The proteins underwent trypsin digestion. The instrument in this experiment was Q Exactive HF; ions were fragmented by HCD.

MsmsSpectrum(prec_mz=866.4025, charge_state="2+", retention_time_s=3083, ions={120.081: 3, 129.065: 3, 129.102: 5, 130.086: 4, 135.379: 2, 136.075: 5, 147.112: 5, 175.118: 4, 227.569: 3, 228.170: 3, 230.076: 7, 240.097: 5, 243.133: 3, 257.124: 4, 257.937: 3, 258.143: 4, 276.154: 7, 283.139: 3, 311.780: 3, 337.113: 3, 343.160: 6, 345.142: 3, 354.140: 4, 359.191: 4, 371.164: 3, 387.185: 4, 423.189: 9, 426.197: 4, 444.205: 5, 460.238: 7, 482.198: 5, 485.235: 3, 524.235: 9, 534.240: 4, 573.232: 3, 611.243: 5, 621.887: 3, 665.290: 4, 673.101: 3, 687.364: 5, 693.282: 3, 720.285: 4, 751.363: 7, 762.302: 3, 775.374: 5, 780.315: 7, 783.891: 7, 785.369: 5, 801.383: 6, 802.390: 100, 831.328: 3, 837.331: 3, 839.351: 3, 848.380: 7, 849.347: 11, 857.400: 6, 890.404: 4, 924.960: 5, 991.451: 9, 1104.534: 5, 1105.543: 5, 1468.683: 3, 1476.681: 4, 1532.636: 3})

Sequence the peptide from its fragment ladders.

Precursor record: m/z 866.4025 | charge 2+ | neutral mass 1730.790 Da.

We read the y series from the C-terminus, starting from water plus a proton (19.018):
y1 147.112: +128.094 = K
y2 276.154: +129.042 = E
y4 534.240: +258.086 = perhaps E + E
y6 775.374: +241.134 = possibly L/I + Q
y7 890.404: +115.030 = D
y8 991.451: +101.047 = T
y9 1104.534: +113.083 = L/I
Spacing between the final y ion and MH+: 627.26 = a gap (residues unknown)

The b series is read from the N-terminus and starts from a proton (1.007):
b2 257.124: +256.117 = perhaps Q + Q
b3 371.164: +114.040 = N

The complement of y 1104.534 lies 257.11 from b 371.164: possibly A + W, or E + Q

These singly charged ions give only part of the sequence: (256.117 Da)N(257.11 Da)LTD(241.134 Da)(258.086 Da)EK. I and L are not distinguished.

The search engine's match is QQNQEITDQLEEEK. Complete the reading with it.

QQ weighs 256.117, for the gap of 256.117.
QE weighs 257.101, for the gap of 257.11.
QL weighs 241.143, for the gap of 241.134.
EE weighs 258.085, for the gap of 258.086.
The peptide's calculated mass is 1730.796 Da.

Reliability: very strong
Interpreted peaks: 129.102 is y1-18; 130.086 is y1-17; 147.112 is y1; 240.097 is b2-17; 243.133 is EI internal; 257.124 is b2; 258.143 is y2-18; 276.154 is y2; 354.140 is b3-17; 371.164 is b3; 387.185 is y3-18; 482.198 is b4-17; 485.235 is NQEI internal; 534.240 is y4; 611.243 is b5-17; 775.374 is y6; 857.400 is parent-18^2; 890.404 is y7; 991.451 is y8; 1104.534 is y9; 1105.543 is y9 13C